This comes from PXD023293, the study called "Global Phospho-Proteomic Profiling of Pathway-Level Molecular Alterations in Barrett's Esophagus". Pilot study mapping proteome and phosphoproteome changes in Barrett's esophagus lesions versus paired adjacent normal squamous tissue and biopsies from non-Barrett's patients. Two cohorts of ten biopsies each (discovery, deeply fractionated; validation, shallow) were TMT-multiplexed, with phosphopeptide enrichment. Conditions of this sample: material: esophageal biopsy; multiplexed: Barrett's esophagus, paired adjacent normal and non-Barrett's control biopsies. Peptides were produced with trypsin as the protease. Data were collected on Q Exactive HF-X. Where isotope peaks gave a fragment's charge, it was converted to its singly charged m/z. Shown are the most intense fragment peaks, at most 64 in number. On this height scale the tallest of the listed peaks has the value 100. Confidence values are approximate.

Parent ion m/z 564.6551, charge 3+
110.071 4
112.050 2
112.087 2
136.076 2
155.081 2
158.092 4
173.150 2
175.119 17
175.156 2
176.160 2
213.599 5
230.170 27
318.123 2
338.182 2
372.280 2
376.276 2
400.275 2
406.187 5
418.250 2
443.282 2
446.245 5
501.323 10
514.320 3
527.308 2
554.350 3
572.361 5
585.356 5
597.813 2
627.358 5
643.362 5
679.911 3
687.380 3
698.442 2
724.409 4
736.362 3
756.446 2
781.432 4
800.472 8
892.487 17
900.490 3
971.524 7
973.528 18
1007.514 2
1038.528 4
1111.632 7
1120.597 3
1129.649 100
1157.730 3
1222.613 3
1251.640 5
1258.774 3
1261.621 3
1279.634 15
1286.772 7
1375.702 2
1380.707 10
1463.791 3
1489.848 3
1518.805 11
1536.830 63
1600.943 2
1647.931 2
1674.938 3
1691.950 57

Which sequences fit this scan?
{"[Acetyl]-ATK[TMT6plex]IDK[TMT6plex]EAC[Carbamidomethyl]R": "firm, 99%"}

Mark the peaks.
mz,ion
1691.950,parent
230.170,tag ion
892.487,y5
175.119,y1
800.472,b5
1286.772,b7
572.361,b3
406.187,y3
158.092,y1-NH3
1157.730,b6
1258.774,a7
554.350,b3-H2O
1120.597,y7
318.123,y2-NH3
1007.514,y6
112.087,Imm-R-NH3